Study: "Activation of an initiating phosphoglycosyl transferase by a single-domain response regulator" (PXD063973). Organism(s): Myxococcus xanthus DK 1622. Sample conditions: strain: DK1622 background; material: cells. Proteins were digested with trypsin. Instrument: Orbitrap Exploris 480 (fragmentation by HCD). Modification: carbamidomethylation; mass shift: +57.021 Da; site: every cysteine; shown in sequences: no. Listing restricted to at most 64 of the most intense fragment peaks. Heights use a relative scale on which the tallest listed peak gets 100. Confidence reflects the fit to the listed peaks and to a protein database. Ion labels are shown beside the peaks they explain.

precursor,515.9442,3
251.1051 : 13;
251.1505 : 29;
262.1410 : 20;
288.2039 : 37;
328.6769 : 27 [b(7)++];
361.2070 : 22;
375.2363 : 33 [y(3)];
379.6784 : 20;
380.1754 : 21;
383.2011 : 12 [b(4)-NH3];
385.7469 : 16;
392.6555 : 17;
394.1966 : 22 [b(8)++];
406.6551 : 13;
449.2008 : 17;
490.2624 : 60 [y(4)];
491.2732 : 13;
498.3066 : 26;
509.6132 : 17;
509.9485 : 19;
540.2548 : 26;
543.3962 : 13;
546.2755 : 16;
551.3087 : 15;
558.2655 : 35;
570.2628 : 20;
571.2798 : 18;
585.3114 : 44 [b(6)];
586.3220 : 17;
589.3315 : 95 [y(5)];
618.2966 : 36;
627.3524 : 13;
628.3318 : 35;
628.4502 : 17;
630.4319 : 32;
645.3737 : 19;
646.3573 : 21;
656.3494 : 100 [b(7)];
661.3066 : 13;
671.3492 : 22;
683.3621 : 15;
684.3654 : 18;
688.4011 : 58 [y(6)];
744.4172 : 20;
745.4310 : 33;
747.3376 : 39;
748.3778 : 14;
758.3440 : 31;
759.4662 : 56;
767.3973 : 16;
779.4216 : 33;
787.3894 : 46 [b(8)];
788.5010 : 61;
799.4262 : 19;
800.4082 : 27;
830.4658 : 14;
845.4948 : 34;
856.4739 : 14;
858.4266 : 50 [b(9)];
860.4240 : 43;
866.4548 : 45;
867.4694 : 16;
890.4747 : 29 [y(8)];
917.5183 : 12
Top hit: RVSGQGAMAVVDLSR (99%)
Modified residues: none
Formula: C63H112N22O21S
Monoisotopic mass: 1544.8093 Da
Precursor error: +0.9 ppm
Matched intensity: 32%
Cleavages seen: 7 of 14
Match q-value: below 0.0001
Source protein: Polyketide synthase type I (MXAN_4526, Q1D3S9)
Measured neutral mass: 1544.811 Da
Residues whose order the peaks leave open: R1-G6, L13-R15